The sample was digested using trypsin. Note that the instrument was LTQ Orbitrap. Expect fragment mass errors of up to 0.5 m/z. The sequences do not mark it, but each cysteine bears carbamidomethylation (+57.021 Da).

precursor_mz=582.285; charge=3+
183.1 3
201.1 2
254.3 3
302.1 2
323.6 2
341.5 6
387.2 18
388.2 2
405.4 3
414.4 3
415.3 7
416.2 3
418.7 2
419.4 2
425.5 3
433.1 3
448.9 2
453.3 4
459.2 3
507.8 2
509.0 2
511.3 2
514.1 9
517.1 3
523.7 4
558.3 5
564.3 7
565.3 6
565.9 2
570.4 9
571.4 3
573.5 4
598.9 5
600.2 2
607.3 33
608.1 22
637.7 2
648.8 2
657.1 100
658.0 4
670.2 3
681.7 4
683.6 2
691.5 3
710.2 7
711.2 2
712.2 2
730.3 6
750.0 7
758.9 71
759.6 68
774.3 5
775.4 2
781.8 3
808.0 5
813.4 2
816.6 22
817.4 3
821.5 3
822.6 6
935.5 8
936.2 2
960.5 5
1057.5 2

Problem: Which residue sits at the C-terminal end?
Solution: R, that is, arginine.

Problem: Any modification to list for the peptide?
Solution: Yes, namely phosphorylation on S11.

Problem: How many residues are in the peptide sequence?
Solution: A total of 14 residues.

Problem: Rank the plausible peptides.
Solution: {"IDGFVRPFTES[+79.9663]QLR": "95%"}

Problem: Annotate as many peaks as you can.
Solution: 813.4 [y6+]; 960.5 [y7+]; 1057.5 [y8+]; 607.3 [y9++]; 657.1 [y10++]; 758.9 [y12++]; 816.6 [y13++]; 433.1 [b4+]; 558.3 [y9-H3PO4++]; 415.3 [b4-H2O+]; 514.1 [b5-H2O+]; 201.1 [a2+]

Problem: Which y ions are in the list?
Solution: y6, y7, y8, y9, y10, y12 and y13.

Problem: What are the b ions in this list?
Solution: b4.

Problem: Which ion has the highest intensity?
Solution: For m/z 657.1, the assignment is y10++: the last 10 residues (VRPFTESQLR), charge 2+.